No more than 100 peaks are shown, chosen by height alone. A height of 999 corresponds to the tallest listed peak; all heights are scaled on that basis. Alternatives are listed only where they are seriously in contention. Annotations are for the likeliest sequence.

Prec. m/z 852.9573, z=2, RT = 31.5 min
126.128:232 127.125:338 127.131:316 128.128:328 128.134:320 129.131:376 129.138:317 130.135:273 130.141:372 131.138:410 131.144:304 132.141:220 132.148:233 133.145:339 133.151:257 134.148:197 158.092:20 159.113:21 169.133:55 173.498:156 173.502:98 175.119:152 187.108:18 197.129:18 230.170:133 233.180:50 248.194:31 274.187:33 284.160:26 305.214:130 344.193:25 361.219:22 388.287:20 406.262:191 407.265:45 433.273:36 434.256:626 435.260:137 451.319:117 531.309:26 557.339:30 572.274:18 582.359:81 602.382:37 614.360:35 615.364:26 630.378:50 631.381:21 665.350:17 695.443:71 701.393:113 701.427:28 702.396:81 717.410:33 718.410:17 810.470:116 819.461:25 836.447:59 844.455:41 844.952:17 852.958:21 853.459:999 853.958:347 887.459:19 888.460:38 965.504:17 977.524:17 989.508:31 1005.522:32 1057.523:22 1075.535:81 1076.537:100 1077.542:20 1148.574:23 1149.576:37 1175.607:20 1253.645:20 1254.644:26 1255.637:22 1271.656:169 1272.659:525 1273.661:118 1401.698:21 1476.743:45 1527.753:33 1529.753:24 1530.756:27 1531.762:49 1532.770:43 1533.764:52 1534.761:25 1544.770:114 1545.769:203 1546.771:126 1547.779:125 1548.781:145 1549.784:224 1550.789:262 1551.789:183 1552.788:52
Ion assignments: 175.12 y1, 274.19 y2, 361.22 y3, 557.34 y5, 614.36 y6, 701.39 y7, 887.46 y9, 1075.54 y11, 1271.66 y13, 434.26 b1, 531.31 b2, 630.38 b3, 717.41 b4, 1148.57 b9, 158.09 y1-NH3, 344.19 y3-NH3, 1057.52 y11-H2O, 1253.65 y13-H2O, 406.26 a1, 602.38 a3, 852.96 precursor++, 284.16 internal PVS, 305.21 whole tag, 126.13 tag reporter, 127.13 tag reporter, 127.13 tag reporter, 128.13 tag reporter, 128.13 tag reporter, 129.13 tag reporter, 129.14 tag reporter, 130.14 tag reporter, 130.14 tag reporter, 131.14 tag reporter, 131.14 tag reporter, 132.14 tag reporter, 132.15 tag reporter, 133.15 tag reporter, 133.15 tag reporter, 134.15 tag reporter, 407.27 a1 iso1, 435.26 b1 iso1, 615.36 y6 iso1, 631.38 b3 iso1, 702.40 y7 iso1, 718.41 b4 iso1, 1076.54 y11 iso1, 1077.54 y11 iso2, 1254.64 y13-H2O iso1, 1255.64 y13-H2O iso2
What it could be: {"[TMTpro]-EPVSTGESGPVSVR": "secure, 99%"}
Elemental formula: C66[13C]7H122N18[15N]2O26
Share of listed intensity explained: 58%
Backbone bonds with an ion: 11 of 13
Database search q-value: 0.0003
Protein match: G protein-regulated inducer of neurite outgrowth 1 (Gprin1, A0A8I6AJM0)
Location: 298-311
Protein's organism: Rattus norvegicus
Neutral mass: 1703.900 Da

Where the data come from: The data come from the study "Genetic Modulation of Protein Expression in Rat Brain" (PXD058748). Source organism: Rattus norvegicus. Sample conditions: material: whole brain. Protein digestion was performed with trypsin. Acquired on Orbitrap Fusion with HCD.